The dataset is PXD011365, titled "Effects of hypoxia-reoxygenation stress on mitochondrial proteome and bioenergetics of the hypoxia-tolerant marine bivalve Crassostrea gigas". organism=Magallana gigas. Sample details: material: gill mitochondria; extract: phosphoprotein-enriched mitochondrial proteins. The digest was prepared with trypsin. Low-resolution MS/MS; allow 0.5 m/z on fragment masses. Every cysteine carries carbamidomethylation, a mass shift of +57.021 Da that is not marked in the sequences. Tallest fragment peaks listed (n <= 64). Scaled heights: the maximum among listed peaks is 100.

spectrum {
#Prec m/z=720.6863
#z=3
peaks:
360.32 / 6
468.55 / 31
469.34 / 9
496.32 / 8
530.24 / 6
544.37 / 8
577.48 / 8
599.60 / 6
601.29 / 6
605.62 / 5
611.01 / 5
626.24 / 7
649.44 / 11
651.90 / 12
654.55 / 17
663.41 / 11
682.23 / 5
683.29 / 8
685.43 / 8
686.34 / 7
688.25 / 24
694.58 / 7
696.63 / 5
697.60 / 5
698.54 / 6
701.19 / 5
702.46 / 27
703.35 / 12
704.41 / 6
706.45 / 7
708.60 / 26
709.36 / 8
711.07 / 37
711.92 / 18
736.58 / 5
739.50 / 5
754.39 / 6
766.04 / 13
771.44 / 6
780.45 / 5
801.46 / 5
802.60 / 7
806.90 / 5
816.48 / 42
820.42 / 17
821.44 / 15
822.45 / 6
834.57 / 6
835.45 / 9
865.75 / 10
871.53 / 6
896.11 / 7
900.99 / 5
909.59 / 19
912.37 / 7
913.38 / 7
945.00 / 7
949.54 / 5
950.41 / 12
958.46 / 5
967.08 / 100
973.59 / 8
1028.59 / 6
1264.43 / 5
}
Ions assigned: y3 +ANR 360.32; y5 +GI 530.24; y6 +A 601.29; y7 +S 688.25; y8 +F 835.45; y9 +D 950.41; y16 2+ 871.53; y17 2+ +F 945.00; y18 2+ +G 973.59; y18 3+ 649.44; b6 685.43; b12 2+ 663.41; b14 2+ +FS 780.45; b17 2+ +AGI 900.99; b12-H2O 2+ 654.55
Sequences that fit:
1. LTGFHETSSIHDFSAGIANR: 99%
Modifications: none
Formula: C94H142N28O31
Theoretical neutral mass: 2159.0396 Da
Error: -1.2 ppm
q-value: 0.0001
Observed mass: 2159.037 Da
Order taken from the database: L1-T2, H5-E6, T7-H11, G16-I17, A18-R20